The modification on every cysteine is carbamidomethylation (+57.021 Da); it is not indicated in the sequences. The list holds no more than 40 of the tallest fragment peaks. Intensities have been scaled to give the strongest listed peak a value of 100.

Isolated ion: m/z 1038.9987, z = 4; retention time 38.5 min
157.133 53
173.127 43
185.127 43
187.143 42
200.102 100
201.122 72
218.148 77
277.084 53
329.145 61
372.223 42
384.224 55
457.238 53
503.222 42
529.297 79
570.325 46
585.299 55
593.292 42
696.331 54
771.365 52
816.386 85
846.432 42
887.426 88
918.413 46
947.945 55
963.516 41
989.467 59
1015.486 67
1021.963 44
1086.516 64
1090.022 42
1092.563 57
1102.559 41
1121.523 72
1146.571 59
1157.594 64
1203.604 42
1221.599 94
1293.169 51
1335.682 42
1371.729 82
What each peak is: 201.122 y2-NH3 | 218.148 y2 | 329.145 QEA internal | 384.224 ALAQ internal | 457.238 KQEA internal | 503.222 b4 | 529.297 y5-CH4SO | 593.292 y5 | 816.386 b7 | 887.426 b8 | 947.945 y16++ | 963.516 y8 | 1015.486 b9 | 1086.516 b10 | 1092.563 y9 | 1121.523 y19++ | 1157.594 y10-CH4SO | 1203.604 y10-H2O | 1221.599 y10 | 1371.729 y12-CH4SO
ID: DMKQEALAQALGTNQQAISIM(ox)ENSETIEEEKLM(ox)EVAK
Probability: 90%
Modified residues: oxidation on M21 and oxidation on M33 | Chemical formula: C172H290N46O66S3 | Error: -6.1 ppm | Matched intensity: 56% | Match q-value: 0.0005 | Neutral mass: 4151.966 Da | Residues whose order the peaks leave open: D1-Q4, E5-L7, L11-I18, S19-M21, E22-I27, E30-L32, M33-V35, A36-K37

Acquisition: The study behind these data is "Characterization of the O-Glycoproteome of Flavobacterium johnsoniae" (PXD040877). Source species: Flavobacterium johnsoniae UW101. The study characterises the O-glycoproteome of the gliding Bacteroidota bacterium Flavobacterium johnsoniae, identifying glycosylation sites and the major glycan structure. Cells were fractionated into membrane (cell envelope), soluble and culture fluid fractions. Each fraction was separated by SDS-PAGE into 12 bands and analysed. Conditions of this sample: strain: UW101; material: soluble fraction; extract: SDS-PAGE gel bands, trypsin digest. Proteolysis was carried out with trypsin. Run on Orbitrap Fusion Lumos.